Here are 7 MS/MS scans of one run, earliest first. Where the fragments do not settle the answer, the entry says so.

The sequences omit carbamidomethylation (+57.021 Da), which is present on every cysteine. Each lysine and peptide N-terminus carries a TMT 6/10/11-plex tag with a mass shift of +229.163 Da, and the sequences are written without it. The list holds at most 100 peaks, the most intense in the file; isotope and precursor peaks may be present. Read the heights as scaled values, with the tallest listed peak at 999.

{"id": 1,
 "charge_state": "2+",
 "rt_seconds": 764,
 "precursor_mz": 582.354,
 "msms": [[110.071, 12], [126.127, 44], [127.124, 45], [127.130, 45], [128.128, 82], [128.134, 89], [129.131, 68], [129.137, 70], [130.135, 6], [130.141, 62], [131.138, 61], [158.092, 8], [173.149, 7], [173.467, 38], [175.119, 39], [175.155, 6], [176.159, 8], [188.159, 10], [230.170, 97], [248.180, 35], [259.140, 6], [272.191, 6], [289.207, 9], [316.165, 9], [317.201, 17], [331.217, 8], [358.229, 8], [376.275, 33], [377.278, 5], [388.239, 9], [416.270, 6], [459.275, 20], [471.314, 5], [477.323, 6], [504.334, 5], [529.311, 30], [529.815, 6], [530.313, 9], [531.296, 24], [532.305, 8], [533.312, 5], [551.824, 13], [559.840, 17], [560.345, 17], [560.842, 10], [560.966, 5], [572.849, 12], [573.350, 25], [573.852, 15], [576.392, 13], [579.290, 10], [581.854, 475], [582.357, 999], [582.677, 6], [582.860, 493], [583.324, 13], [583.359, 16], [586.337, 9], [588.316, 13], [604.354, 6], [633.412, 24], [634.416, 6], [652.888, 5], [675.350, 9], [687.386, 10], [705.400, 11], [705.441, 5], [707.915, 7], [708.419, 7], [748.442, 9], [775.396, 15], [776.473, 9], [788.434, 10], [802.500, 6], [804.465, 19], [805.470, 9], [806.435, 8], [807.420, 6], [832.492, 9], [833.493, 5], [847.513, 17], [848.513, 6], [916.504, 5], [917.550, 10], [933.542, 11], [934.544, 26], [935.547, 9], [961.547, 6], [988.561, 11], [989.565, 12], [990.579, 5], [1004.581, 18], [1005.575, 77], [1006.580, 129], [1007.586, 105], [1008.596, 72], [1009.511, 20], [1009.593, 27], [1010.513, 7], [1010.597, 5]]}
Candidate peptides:
1) SVDGVTK [75%]
2) something unlisted [25%]
Fragment annotation:
* 126.13 = tag reporter
* 127.12 = tag reporter
* 127.13 = tag reporter
* 128.13 = tag reporter
* 128.13 = tag reporter
* 129.13 = tag reporter
* 129.14 = tag reporter
* 130.14 = tag reporter
* 130.14 = tag reporter
* 131.14 = tag reporter
* 230.17 = intact tag
* 289.21 = a(1)+
* 317.20 = b(1)+
* 376.28 = y(1)+
* 377.28 = y(1)+ iso1
* 416.27 = b(2)+
* 477.32 = y(2)+
* 531.30 = b(3)+
* 573.35 = prec-H2O++
* 573.85 = prec-H2O++ iso1
* 576.39 = y(3)+
* 582.36 = prec++
* 582.86 = prec++ iso1
* 583.36 = prec++ iso2
* 588.32 = b(4)+
* 633.41 = y(4)+
* 634.42 = y(4)+ iso1
* 687.39 = b(5)+
* 748.44 = y(5)+
* 788.43 = b(6)+
* 847.51 = y(6)+
* 848.51 = y(6)+ iso1

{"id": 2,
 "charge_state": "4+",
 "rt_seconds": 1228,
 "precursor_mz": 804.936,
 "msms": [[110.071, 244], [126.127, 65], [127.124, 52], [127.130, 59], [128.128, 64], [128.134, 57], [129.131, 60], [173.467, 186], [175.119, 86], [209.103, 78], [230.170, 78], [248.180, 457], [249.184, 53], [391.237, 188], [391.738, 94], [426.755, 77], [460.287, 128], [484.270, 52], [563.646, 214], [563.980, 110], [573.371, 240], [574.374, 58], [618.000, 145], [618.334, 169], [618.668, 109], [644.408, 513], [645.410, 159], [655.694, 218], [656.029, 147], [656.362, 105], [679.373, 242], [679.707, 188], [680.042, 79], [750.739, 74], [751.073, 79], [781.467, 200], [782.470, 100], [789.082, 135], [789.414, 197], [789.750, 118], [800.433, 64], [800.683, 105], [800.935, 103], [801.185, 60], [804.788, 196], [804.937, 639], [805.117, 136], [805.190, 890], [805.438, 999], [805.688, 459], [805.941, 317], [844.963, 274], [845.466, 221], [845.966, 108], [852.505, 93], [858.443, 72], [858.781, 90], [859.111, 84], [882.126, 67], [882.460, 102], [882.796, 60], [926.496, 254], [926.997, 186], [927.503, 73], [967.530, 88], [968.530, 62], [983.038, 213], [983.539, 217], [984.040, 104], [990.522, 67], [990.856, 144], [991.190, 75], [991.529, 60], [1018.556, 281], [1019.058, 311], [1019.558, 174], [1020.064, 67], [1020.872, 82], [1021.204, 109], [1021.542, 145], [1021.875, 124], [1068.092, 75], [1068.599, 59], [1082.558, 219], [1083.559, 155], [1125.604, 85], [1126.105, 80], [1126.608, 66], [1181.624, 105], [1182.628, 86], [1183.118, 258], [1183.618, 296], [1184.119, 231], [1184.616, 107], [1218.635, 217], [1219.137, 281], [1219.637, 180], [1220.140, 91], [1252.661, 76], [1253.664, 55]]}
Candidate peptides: unassigned

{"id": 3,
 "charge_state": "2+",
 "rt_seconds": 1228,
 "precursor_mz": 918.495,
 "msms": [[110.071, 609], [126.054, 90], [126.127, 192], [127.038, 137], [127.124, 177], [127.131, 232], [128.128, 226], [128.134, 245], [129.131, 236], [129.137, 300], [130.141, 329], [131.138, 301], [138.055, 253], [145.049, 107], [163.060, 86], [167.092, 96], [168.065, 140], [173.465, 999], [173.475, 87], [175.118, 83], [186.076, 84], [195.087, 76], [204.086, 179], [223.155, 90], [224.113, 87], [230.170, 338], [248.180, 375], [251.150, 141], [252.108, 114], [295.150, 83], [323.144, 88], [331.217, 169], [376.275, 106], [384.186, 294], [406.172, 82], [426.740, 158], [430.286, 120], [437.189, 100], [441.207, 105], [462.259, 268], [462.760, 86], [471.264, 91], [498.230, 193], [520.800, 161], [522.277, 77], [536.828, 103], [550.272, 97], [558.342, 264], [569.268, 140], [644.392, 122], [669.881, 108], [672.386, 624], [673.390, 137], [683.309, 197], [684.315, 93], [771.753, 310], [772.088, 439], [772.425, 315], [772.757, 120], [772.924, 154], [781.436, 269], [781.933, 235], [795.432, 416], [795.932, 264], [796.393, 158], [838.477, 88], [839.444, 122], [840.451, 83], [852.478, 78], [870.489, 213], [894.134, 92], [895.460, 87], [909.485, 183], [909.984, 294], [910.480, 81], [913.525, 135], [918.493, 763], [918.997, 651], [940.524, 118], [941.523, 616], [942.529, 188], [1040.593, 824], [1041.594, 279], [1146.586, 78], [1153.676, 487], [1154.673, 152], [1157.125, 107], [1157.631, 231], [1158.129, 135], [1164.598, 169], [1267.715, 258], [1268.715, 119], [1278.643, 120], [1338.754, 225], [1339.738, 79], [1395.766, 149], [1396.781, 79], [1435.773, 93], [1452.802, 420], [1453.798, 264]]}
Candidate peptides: not identified

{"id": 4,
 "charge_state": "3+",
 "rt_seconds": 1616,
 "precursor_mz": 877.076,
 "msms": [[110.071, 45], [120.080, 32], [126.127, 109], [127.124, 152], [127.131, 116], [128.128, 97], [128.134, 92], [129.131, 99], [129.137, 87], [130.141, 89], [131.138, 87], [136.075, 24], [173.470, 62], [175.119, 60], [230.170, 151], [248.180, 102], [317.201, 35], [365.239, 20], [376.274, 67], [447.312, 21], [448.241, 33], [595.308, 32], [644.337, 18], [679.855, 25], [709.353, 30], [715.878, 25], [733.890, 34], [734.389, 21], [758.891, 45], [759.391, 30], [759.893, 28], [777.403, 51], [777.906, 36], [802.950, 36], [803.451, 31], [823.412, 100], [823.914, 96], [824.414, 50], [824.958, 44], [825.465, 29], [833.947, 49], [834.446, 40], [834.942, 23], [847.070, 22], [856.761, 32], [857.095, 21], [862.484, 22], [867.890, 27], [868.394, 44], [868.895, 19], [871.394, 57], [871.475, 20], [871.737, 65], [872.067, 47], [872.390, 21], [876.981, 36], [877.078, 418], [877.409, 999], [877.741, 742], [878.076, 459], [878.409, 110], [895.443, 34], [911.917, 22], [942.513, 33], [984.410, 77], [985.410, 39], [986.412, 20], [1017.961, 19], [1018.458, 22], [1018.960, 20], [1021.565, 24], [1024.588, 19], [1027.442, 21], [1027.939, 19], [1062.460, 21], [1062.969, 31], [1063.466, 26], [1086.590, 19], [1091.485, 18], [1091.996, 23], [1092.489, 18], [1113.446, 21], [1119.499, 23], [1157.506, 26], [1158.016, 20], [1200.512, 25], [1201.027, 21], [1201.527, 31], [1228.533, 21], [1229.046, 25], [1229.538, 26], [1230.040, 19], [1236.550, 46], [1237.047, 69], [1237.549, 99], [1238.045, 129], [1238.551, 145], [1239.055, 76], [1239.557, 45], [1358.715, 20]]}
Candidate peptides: none found

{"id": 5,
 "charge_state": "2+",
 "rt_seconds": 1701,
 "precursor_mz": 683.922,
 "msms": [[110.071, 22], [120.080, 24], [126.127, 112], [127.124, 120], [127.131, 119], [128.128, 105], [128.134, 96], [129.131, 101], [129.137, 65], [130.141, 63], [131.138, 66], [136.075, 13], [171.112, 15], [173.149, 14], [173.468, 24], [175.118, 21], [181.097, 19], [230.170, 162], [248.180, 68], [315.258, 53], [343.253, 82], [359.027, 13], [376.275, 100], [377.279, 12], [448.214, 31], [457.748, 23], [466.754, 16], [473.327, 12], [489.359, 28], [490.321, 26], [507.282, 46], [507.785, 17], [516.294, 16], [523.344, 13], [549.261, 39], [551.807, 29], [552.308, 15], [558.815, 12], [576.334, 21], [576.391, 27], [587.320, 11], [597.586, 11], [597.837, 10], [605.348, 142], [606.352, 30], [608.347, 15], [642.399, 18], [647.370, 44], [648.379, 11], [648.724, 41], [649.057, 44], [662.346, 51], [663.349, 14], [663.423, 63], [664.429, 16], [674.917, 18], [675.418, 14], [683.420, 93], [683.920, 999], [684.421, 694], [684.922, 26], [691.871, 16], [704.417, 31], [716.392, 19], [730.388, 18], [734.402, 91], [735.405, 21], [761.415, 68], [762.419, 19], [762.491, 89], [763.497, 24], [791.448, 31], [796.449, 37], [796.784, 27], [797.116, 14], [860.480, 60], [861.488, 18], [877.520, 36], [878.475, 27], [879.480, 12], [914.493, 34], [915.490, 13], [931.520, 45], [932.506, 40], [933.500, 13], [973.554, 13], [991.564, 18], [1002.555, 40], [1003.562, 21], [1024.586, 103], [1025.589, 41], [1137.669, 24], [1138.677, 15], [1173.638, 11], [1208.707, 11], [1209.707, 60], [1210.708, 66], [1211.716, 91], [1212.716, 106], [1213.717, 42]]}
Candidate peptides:
1) LM[Oxidation]STLSLK [35%]
2) something unlisted [65%]
Fragment annotation:
* 126.13 = tag reporter
* 127.12 = tag reporter
* 127.13 = tag reporter
* 128.13 = tag reporter
* 128.13 = tag reporter
* 129.13 = tag reporter
* 129.14 = tag reporter
* 130.14 = tag reporter
* 131.14 = tag reporter
* 230.17 = intact tag
* 315.26 = a(1)+
* 343.25 = b(1)+
* 376.28 = y(1)+
* 377.28 = y(1)+ iso1
* 489.36 = y(2)+
* 576.39 = y(3)+
* 674.92 = prec-H2O++
* 675.42 = prec-H2O++ iso1
* 683.92 = prec++
* 684.42 = prec++ iso1
* 684.92 = prec++ iso2
* 791.45 = b(5)+
* 860.48 = b(6)-H2O+
* 861.49 = b(6)-H2O+ iso1
* 878.48 = b(6)+
* 879.48 = b(6)+ iso1
* 973.55 = b(7)-H2O+
* 991.56 = b(7)+
* 1024.59 = y(7)+
* 1025.59 = y(7)+ iso1

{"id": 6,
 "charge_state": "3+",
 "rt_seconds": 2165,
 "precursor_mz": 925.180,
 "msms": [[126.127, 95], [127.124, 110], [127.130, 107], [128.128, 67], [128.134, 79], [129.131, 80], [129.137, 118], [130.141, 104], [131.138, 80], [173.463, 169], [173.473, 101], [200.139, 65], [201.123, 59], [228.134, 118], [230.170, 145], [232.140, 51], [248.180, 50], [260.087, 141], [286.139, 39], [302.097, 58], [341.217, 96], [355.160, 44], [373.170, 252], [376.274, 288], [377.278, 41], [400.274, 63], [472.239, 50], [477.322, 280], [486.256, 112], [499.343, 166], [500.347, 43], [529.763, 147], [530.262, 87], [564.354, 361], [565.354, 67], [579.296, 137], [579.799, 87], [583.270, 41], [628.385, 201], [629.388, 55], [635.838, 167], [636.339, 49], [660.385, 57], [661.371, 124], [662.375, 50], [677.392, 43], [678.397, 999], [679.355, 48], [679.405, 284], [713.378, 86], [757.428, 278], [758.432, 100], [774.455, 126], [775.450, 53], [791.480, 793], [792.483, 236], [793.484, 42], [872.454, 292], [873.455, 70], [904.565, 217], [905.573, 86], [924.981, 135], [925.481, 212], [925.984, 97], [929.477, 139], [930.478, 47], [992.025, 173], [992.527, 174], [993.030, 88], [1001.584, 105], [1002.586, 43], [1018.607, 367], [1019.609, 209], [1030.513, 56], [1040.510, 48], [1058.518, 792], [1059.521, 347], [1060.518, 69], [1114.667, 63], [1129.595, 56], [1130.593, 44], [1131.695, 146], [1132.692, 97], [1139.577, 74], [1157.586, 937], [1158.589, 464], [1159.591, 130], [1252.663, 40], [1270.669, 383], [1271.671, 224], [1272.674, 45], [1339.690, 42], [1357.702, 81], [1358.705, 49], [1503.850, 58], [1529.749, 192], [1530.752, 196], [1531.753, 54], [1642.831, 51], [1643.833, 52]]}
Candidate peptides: unknown

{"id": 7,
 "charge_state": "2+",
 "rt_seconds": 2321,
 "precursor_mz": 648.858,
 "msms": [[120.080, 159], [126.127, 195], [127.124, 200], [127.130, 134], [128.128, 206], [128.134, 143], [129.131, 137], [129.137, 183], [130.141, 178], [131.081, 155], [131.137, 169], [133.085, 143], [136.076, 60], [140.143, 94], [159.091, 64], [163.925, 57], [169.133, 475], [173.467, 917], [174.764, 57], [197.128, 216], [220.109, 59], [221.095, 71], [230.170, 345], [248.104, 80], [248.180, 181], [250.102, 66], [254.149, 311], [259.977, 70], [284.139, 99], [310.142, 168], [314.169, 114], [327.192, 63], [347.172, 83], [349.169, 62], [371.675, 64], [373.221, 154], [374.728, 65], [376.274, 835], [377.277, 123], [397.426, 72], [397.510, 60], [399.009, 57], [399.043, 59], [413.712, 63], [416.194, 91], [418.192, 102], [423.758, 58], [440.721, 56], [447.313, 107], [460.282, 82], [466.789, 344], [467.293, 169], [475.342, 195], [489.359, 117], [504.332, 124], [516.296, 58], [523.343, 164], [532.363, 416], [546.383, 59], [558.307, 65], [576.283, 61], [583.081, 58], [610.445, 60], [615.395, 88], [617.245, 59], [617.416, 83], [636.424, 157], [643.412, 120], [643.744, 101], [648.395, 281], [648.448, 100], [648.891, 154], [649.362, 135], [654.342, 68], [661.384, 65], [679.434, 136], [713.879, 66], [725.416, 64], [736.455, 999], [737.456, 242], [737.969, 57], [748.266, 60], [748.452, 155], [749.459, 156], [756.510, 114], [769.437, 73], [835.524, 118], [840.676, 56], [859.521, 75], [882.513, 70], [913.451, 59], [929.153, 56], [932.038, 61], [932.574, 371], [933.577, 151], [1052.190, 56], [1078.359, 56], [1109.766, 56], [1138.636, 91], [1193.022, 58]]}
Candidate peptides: unassigned

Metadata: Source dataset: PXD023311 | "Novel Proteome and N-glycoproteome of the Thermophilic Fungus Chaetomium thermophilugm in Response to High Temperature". Sample organism: Thermochaetoides thermophila. Digested with trypsin. Instrument: Q Exactive Plus, HCD.